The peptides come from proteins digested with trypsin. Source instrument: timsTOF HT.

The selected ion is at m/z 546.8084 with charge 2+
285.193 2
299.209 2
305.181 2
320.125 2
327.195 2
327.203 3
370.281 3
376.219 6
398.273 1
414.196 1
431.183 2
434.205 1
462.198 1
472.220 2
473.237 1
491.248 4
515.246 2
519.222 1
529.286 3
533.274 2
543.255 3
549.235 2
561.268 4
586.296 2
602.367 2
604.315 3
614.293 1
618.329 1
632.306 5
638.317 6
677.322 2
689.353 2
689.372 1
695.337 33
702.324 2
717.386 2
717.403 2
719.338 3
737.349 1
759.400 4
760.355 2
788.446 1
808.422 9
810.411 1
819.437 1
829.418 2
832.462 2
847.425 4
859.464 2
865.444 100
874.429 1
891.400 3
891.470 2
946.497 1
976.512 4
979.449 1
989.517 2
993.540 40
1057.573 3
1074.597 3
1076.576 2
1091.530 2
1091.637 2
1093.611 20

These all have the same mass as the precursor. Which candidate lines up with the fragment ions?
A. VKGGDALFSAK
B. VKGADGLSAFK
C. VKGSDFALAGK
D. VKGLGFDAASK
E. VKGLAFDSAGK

It's D: VKGLGFDAASK. Count of matched b and y ions: 6 for A, 5 for B, 5 for C, 14 for D and 7 for E.

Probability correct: 99%
Assignments:
- 865.44: y_9
- 993.54: y_10
- 695.34: y_7
- 808.42: y_8
- 638.32: y_6
- 376.22: y_4
- 491.25: y_5
- 847.43: y_9-H2O
- 976.51: y_10-NH3
- 370.28: a_4
- 305.18: y_3
- 859.46: b_9
- 677.32: y_7-H2O
- 299.21: internal KGL
- 717.39: b_7
- 285.19: b_3
- 320.13: internal GFD
- 602.37: b_6
- 473.24: y_5-H2O
- 946.50: b_10
- 398.27: b_4